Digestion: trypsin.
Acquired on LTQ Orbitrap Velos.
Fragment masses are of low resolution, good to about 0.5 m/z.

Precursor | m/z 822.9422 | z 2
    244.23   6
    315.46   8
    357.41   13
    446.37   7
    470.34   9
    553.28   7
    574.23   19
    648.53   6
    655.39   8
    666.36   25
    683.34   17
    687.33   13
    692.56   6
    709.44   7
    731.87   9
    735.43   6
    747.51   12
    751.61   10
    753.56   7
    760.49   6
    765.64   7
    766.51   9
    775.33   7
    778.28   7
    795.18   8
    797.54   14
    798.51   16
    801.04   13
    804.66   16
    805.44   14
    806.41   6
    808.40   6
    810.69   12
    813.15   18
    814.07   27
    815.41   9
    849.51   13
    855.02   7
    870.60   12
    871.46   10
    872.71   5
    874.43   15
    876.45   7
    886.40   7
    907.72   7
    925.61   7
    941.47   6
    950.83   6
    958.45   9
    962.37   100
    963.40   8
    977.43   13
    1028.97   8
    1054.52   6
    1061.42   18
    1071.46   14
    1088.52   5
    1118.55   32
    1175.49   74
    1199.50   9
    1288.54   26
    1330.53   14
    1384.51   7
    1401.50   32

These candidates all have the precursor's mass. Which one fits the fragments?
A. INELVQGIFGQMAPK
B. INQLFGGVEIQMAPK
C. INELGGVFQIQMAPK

INELGGVFQIQMAPK, labeled C.

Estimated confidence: 0.99
Interpreted peaks: 244.23 is y2; 446.37 is y4; 574.23 is y5; 687.33 is y6; 815.41 is y7; 962.37 is y8; 1061.42 is y9; 1118.55 is y10; 1175.49 is y11; 1288.54 is y12; 709.44 is y13(2+); 766.51 is y14(2+); 470.34 is b4; 683.34 is b7; 958.45 is b9; 1071.46 is b10; 1199.50 is b11; 1330.53 is b12; 1401.50 is b13; 666.36 is b7-17; 941.47 is b9-17; 1054.52 is b10-17; 1384.51 is b13-17; 655.39 is a7; 814.07 is prec-18(2+); 963.40 is y8+i